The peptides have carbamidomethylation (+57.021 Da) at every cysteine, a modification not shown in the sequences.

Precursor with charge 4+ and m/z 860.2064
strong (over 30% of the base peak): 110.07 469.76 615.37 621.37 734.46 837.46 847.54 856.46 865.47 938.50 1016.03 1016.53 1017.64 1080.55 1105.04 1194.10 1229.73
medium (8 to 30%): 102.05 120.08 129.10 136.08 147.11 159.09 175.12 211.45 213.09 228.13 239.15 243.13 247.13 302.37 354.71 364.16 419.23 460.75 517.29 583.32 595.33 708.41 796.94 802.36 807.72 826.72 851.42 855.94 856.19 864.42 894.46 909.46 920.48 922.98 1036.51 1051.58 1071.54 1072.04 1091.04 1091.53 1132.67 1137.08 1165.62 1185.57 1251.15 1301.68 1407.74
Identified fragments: y1+ = 175.12 | y5+ = 621.37 | y6+ = 734.46 | y7+ = 847.54 | y9+ = 1017.64 | y10+ = 1132.67 | y11+ = 1229.73 | y11++ = 615.37 | y14++ = 796.94 | y15++ = 865.47 | y16++ = 922.98 | y17++ = 1016.03 | y18++ = 1080.55 | y19++ = 1137.08 | y20++ = 1194.10 | b5+ = 595.33 | b6+ = 708.41 | b6++ = 354.71 | b7+ = 837.46 | b7++ = 419.23 | b8+ = 938.50 | b8++ = 469.76 | b9+ = 1051.58 | b10+ = 1165.62 | b10++ = 583.32 | b12+ = 1407.74 | b17++ = 1036.51 | b18++ = 1105.04 | b20+++ = 807.72 | b21+++ = 826.72 | b22+++ = 864.42 | y15-H2O++ = 856.46 | y18-H2O++ = 1071.54 | y18-NH3++ = 1072.04 | y20-NH3++ = 1185.57 | b2-NH3+ = 239.15 | b2-NH3++ = 120.08 | b8-H2O+ = 920.48 | b8-H2O++ = 460.75 | b9-H2O++ = 517.29 | precursor-NH3++++ = 855.94 | int. PN(deam) = 213.09 | int. NL = 228.13 | int. LE = 243.13 | int. HPE = 364.16 | imm(E) = 102.05 | imm(H) = 110.07 | imm(Y) = 136.08 | imm(W) = 159.09 | precursor-NH3++++ M+1 = 856.19 | y17++ M+1 = 1016.53
Leading candidate: VRQPNLETINLEWDHPEHPN(deam)GILIGYILR
Estimated confidence: 99%
Alternative assignments: none in contention
Precursor error: +2.1 ppm | Cleavages seen: 20 of 28 | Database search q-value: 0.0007 | Stretches of unproven order: V1-N5, P16-E17, G25-L28

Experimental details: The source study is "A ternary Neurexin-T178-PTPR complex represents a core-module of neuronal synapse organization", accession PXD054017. The study's record names Mus musculus and Rattus norvegicus. Conditions of this sample: material: brain membrane fraction; treatment: none (input membranes); method: Q Exactive HF-X, HCD top25. Protein cleavage by trypsin. The data were collected using HCD fragmentation.